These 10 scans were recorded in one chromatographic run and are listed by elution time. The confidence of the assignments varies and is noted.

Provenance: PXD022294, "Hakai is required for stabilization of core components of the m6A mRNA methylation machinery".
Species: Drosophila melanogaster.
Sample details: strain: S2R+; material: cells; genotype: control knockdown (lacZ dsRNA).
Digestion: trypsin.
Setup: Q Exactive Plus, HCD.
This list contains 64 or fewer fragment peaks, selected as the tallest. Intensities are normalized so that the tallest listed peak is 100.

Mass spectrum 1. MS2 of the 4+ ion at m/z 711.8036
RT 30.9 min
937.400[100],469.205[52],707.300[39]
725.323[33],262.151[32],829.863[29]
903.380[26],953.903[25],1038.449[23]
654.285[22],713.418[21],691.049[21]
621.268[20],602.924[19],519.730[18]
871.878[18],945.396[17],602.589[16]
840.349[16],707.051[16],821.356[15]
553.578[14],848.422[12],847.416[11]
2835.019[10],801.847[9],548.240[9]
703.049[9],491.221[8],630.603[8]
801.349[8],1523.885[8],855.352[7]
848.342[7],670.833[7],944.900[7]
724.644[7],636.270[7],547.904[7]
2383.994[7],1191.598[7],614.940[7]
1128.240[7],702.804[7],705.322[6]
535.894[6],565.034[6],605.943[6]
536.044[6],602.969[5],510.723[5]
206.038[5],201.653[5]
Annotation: 262.151: y2, 491.221: y4, 654.285: y5, 725.323: y6, 840.349: y7, 937.400: y8, 469.205: y8++, 1038.449: y9, 519.730: y9++, 801.349: b14++, 829.863: b15++, 553.578: b15+++, 903.380: b16++, 602.589: b16+++, 953.903: b17++, 636.270: b17+++, 510.723: y9-H2O++, 821.356: b15-NH3++, 944.900: b17-H2O++, 945.396: b17-NH3++, 707.051: precursor-H2O++++, 707.300: precursor-NH3++++, 602.924: b16+++ iso1, 801.847: b14++ iso1
Possible identities:
* HKQHSSDKDYSSNSGM[+15.9949]TPDAYNDSR selected as M+1 | probable
Modified residues: oxidation on M16; Intensity explained: 68%; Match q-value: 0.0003

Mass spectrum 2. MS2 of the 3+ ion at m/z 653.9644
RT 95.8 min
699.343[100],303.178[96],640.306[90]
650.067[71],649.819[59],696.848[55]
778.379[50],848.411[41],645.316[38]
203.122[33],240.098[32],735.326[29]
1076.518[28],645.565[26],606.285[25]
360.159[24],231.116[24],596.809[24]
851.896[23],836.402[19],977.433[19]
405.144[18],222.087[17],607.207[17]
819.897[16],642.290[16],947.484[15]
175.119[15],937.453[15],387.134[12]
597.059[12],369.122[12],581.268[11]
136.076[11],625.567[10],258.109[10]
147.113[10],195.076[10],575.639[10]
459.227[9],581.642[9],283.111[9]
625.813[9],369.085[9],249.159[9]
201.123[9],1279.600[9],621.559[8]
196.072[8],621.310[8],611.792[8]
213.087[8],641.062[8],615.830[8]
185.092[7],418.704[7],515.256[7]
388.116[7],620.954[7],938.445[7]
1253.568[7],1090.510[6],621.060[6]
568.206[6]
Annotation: 175.119: y1, 303.178: y2, 515.256: y4, 699.343: y6, 836.402: y7, 418.704: y7++, 937.453: y8, 611.792: y11++, 1279.600: y12, 640.306: y12++, 696.848: y13++, 778.379: y14++, 851.896: y15++, 258.109: b2, 405.144: b3, 568.206: b4, 819.897: y15-CH4SO++, 240.098: b2-H2O, 387.134: b3-H2O, 388.116: b3-NH3, 185.092: PS internal, 201.123: VT internal, 213.087: PD internal, 136.076: Y immonium
Possible identities:
* [+42.0106]-NTM[+15.9949]YIGADVTHPSPDQR | likely

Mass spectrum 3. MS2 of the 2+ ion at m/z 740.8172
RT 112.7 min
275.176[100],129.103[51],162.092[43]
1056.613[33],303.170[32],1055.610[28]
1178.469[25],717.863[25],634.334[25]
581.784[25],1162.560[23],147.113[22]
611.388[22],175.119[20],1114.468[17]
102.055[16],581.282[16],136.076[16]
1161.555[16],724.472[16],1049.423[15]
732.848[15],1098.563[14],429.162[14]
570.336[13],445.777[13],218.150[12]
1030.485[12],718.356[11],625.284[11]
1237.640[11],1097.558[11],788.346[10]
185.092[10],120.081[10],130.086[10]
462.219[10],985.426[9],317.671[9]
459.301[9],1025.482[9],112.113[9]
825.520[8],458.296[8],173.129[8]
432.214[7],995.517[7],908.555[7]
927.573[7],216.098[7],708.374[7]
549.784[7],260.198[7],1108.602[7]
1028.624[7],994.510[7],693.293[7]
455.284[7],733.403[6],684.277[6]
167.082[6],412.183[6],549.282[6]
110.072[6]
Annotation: 147.113: y1, 218.150: y2, 462.219: y4, 625.284: y5, 788.346: y6, 1049.423: y8, 1178.469: y9, 303.170: b2, 432.214: b3, 693.293: b5, 129.103: y1-H2O, 130.086: y1-NH3, 985.426: y8-CH4SO, 1114.468: y9-CH4SO, 112.113: a1, 275.176: a2, 102.055: E immonium, 136.076: Y immonium
Possible identities:
* [+26.0157]-IYENM[+15.9949]YYDEAK | likely

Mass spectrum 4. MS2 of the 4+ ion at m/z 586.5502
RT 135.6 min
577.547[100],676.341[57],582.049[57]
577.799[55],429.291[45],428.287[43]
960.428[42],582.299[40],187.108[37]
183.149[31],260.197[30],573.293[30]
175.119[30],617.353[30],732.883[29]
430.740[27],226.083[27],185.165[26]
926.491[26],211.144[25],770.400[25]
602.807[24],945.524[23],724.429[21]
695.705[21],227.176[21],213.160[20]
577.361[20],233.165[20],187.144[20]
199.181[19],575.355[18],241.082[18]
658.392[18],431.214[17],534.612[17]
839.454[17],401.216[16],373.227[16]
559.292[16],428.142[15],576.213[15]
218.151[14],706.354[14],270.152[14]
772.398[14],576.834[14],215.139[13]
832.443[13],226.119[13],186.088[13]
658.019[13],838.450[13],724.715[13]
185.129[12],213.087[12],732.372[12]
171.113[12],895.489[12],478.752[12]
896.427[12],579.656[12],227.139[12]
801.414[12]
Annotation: no assignments
Possible identities: not identified

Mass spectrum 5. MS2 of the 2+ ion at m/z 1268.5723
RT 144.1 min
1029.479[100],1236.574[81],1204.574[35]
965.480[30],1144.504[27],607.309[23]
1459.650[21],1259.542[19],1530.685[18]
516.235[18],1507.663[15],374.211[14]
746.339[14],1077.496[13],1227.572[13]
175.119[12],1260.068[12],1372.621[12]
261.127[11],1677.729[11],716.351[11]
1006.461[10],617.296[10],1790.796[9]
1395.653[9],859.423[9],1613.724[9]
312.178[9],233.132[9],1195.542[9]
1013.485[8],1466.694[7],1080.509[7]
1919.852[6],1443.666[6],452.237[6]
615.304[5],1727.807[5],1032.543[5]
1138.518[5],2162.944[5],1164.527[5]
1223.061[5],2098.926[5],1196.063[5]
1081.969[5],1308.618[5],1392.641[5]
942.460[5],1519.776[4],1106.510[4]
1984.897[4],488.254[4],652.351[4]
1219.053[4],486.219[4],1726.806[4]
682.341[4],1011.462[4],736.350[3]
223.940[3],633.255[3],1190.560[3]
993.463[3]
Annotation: 175.119: y1, 312.178: y2, 516.235: y4, 615.304: y5, 716.351: y6, 1029.479: y9, 1144.504: y10, 1259.542: y11, 1372.621: y12, 1459.650: y13, 1530.685: y14, 1006.461: b8, 1077.496: b9, 1164.527: b10, 1392.641: b12, 1507.663: b13, 452.237: y4-CH4SO, 652.351: y6-CH4SO, 965.480: y9-CH4SO, 1011.462: y9-H2O, 1080.509: y10-CH4SO, 1195.542: y11-CH4SO, 1308.618: y12-CH4SO, 1395.653: y13-CH4SO, 1466.694: y14-CH4SO, 1236.574: precursor-CH4SO++, 1260.068: precursor-NH3++, 486.219: INEE internal
Possible identities:
* MIINEELM[+31.9898]ASLDDPSETVGM[+15.9949]HR | possible
* M[+31.9898]IINEELMASLDDPSETVGM[+15.9949]HR | unlikely

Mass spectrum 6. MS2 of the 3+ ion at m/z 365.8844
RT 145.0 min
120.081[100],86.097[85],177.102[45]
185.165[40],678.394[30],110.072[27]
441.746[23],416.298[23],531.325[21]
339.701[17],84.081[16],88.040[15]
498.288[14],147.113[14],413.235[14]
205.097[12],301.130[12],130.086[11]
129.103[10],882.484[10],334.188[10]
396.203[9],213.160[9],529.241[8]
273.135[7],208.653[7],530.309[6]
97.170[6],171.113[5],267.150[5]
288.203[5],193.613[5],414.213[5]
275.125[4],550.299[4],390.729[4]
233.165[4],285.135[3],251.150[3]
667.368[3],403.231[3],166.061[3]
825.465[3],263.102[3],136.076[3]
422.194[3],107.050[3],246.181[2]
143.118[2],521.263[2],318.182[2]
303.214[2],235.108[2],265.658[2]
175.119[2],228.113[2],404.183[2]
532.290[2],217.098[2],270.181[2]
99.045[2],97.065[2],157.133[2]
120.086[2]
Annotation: 147.113: y1, 303.214: y2, 416.298: y3, 208.653: y3++, 531.325: y4, 678.394: y5, 339.701: y5++, 825.465: y6, 413.235: y6++, 882.484: y7, 441.746: y7++, 498.288: y8++, 213.160: b2, 270.181: b3, 129.103: y1-H2O, 130.086: y1-NH3, 185.165: a2, 143.118: LG-CO internal, 171.113: LG internal, 177.102: GF-CO internal, 205.097: GF internal, 235.108: FD-CO internal, 263.102: FD internal, 318.182: LGF internal, 532.290: FDLR internal, 84.081: K-NH3 immonium, 86.097: L/I immonium, 88.040: D immonium, 120.081: F immonium
Possible identities:
* VLGFFDLRK selected as M+1 | confident
Modified residues: none; Intensity explained: 77%; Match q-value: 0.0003

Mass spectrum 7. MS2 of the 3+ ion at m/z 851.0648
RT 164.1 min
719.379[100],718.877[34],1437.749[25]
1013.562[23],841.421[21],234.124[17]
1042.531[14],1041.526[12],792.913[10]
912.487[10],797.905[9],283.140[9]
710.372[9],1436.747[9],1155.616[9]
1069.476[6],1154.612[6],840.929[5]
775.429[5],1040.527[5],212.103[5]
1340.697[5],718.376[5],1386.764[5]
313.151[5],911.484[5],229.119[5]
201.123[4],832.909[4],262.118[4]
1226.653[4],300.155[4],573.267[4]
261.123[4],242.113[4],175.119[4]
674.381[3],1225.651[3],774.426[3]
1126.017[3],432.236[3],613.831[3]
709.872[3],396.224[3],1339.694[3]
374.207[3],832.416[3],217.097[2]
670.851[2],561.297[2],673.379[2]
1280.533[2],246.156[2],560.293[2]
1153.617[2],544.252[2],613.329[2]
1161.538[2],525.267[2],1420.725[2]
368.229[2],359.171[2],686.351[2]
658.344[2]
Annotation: 175.119: y1, 1280.533: y10, 1069.476: y18++, 1126.017: y19++, 1161.538: y20++, 229.119: b2, 300.155: b3, 201.123: a2
Possible identities:
* DLALGDEESLVKGNC[+125.0477]SDINYNR selected as M+1 | possible

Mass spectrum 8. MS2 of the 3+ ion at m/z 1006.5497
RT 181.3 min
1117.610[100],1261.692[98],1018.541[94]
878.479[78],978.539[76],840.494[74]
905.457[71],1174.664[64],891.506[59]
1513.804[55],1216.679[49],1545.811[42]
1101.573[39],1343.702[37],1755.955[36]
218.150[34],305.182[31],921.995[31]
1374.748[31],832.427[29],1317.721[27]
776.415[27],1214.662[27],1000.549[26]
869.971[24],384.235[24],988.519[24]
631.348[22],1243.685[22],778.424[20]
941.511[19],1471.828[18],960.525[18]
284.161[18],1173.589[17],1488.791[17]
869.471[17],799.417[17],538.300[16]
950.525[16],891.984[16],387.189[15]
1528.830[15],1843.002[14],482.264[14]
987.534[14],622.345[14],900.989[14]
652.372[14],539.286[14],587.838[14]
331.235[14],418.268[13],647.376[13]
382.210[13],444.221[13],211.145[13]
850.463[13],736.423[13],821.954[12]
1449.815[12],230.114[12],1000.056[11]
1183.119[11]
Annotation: 218.150: y2, 305.182: y3, 418.268: y4, 647.376: y6, 776.415: y7, 905.457: y8, 1018.541: y9, 1117.610: y10, 1216.679: y11, 1317.721: y12, 1374.748: y13, 1488.791: y14, 1545.811: y15, 1755.955: y17, 878.479: y17++, 1843.002: y18, 921.995: y18++, 384.235: b3, 778.424: b7, 891.506: b8, 978.539: b9, 538.300: b10++, 1174.664: b11, 587.838: b11++, 1261.692: b12, 631.348: b12++, 1471.828: b14, 736.423: b14++, 821.954: b16++, 850.463: b17++, 900.989: b18++, 950.525: b19++, 1000.056: b20++, 869.471: y17-H2O++, 869.971: y17-NH3++, 960.525: b9-H2O, 1243.685: b12-H2O, 622.345: b12-H2O++, 891.984: b18-H2O++, 941.511: b19-H2O++, 1000.549: precursor-NH3+++, 211.145: PL internal, 230.114: QT internal, 284.161: SPV internal, 382.210: PLGN internal
Possible identities:
* LNRPPEAISPVSPLGNGTVVLEEQTLSAK selected as M+1 | confident
Modified residues: none; Intensity explained: 76%; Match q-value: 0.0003

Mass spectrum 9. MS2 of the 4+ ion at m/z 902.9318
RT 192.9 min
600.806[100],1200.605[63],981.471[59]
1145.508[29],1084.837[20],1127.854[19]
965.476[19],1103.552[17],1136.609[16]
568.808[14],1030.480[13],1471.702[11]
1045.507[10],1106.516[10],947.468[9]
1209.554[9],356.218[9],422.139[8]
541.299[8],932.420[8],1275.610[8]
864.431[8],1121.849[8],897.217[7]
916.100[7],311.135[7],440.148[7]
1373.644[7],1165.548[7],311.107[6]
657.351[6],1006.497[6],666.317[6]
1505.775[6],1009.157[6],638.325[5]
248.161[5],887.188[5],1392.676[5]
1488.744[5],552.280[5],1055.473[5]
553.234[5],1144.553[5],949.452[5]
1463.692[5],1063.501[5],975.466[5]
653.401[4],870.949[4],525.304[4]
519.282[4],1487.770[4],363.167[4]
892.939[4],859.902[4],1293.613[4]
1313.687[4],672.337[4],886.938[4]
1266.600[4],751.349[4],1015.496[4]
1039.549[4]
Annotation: 248.161: y2, 672.337: y5, 932.420: y7, 1045.507: y8, 859.902: y14++, 1145.508: y19++, 1209.554: y20++, 1373.644: y23++, 916.100: y23+++, 1471.702: y25++, 981.471: y25+++, 1030.480: y26+++, 1084.837: y27+++, 1127.854: y28+++, 1165.548: y29+++, 356.218: b3, 519.282: b4, 666.317: b5, 751.349: y12-NH3++, 638.325: a5, 422.139: EYM[+15.9949]-H2O internal, 440.148: EYM[+15.9949] internal, 525.304: PVTNL internal, 553.234: LEYM[+15.9949] internal, 653.401: PVTNLK internal
Possible identities:
* ILEYM[+15.9949]PVTNLKPDTEEAEDETKLMENFYTK selected as M+1 | probable
Modified residues: oxidation on M5; Intensity explained: 39%; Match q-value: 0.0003

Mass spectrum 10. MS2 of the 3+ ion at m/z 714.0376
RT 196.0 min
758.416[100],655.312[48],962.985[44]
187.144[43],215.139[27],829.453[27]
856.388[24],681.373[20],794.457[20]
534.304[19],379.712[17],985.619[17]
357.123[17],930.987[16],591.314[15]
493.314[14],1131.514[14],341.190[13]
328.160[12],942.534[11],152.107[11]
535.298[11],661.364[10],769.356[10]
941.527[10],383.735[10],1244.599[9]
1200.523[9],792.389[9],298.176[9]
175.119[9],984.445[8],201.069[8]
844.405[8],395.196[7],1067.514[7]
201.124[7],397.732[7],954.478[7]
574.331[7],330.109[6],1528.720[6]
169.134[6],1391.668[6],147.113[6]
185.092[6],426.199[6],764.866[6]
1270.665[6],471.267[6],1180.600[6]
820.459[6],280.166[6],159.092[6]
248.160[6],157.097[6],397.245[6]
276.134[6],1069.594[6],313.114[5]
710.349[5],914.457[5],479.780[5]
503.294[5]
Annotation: 147.113: y1, 248.160: y2, 395.196: y3, 655.312: y5, 328.160: y5++, 769.356: y6, 856.388: y7, 984.445: y8, 1131.514: y9, 1244.599: y10, 1391.668: y11, 1528.720: y12, 764.866: y12++, 914.457: y15++, 962.985: y16++, 215.139: b2, 591.314: y5-CH4SO, 792.389: y7-CH4SO, 1067.514: y9-CH4SO, 1180.600: y10-CH4SO, 930.987: y16-CH4SO++, 954.478: y16-NH3++, 187.144: a2, 280.166: PSL-H2O internal, 298.176: PSL internal, 397.245: PSLV internal, 534.304: PSLVH internal, 681.373: PSLVHF internal
Possible identities:
* LTPSLVHFIFQSNPYM[+15.9949]TK selected as M+1 | confident
Modified residues: oxidation on M16; Intensity explained: 48%; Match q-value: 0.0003